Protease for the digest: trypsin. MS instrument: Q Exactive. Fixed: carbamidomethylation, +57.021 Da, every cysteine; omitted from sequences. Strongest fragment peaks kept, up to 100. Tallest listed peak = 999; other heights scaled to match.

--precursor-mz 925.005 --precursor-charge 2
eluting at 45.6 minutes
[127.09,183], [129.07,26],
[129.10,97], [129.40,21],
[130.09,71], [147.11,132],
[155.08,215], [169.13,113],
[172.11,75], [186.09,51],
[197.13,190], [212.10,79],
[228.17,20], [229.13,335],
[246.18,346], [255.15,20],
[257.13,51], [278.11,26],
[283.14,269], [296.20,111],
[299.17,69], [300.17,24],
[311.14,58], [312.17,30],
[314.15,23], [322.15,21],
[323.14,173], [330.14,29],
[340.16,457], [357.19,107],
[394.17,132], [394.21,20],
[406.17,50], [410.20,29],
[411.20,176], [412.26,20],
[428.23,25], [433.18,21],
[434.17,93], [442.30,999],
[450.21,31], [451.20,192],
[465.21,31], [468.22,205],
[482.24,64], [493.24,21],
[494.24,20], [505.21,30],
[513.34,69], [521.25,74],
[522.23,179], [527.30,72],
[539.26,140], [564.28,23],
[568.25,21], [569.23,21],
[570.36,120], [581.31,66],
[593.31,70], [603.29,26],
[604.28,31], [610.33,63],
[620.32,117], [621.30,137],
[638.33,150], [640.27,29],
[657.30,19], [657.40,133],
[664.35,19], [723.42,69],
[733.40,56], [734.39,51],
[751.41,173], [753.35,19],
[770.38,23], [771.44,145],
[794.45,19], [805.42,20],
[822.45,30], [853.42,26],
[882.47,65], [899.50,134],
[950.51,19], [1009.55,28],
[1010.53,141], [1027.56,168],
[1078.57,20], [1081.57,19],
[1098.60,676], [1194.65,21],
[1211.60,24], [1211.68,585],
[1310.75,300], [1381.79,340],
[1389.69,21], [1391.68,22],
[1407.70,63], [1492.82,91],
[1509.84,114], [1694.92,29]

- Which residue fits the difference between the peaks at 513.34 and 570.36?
  The difference is 57.02, which corresponds to glycine (G), residue mass 57.02.

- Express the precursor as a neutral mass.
  1847.995 Da, from (m/z − 1.00728) × 2.

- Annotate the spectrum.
  y4 at 442.30; y11 at 1098.60; y12 at 1211.68; b4 at 340.16; y2 at 246.18; y14 at 1381.79; QQ-CO internal at 229.13; y13 at 1310.75; PGQ internal at 283.14; b2 at 155.08; b5 at 468.22; b5-NH3 at 451.20; PV internal at 197.13; a2 at 127.09; b6-NH3 at 522.23; PGQQ internal at 411.20; b4-NH3 at 323.14; b8 at 751.41; y10 at 1027.56; b7 at 638.33; y8 at 771.44; y10-NH3 at 1010.53; b6 at 539.26; b7-NH3 at 621.30; y9 at 899.50; y7 at 657.40; y1 at 147.11; y6 at 570.36; b7-H2O at 620.32; y15 at 1509.84; PV-CO internal at 169.13; PVV internal at 296.20; y1-H2O at 129.10; y15-NH3 at 1492.82; b3 at 212.10; b6-H2O at 521.25; y1-NH3 at 130.09; a8 at 723.42; y5 at 513.34; QAV internal at 299.17; PGQQAV internal at 581.31; y9-NH3 at 882.47; PGQQA internal at 482.24; a7 at 610.33; b15 at 1407.70; b8-H2O at 733.40; QQ internal at 257.13; b8-NH3 at 734.39; GQ internal at 186.09; b5-H2O at 450.21; b9 at 822.45; a4 at 312.17; y17 at 1694.92; QNS internal at 330.14; y10-H2O at 1009.55; GA internal at 129.07; GQQ internal at 314.15; b4-H2O at 322.15; y12-NH3 at 1194.65; b15-H2O at 1389.69; QAVI internal at 412.26; b9-NH3 at 805.42; y2-H2O at 228.17; b11 at 1078.57; b10 at 950.51; y11-NH3 at 1081.57; a9 at 794.45

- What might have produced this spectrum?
  GPGQQAVIAQQNSGAPVVK
Confidence: 99%

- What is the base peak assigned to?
  Identity of m/z 442.30: y4 - the last 4 residues (PVVK), charge 1+.

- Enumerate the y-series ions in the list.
  y1, y2, y4, y5, y6, y7, y8, y9, y10, y11, y12, y13, y14, y15 and y17.